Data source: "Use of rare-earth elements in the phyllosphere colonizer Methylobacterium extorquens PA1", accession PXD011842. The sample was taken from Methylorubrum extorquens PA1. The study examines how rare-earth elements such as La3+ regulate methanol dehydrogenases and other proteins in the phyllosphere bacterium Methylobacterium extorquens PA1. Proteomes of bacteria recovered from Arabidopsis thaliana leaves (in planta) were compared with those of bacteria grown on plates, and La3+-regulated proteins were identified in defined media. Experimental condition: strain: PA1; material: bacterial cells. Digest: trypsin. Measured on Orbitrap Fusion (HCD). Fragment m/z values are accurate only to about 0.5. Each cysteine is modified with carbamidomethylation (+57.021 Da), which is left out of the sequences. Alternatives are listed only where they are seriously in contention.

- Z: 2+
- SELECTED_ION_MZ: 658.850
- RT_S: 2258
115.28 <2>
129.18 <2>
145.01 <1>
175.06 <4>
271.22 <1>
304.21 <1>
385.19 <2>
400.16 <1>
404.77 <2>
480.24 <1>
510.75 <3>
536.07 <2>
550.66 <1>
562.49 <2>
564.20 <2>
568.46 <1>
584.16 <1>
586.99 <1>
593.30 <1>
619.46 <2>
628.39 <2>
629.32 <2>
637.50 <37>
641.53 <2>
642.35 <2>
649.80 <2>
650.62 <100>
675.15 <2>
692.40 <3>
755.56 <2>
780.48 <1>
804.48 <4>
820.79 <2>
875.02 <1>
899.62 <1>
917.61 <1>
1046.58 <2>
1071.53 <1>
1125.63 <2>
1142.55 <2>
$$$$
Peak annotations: 175.06 [y1]; 755.56 [b6]; 804.48 [y7]; 1046.58 [y9]
Top candidate: [Carbamyl]-AREIELSQTAR, 70%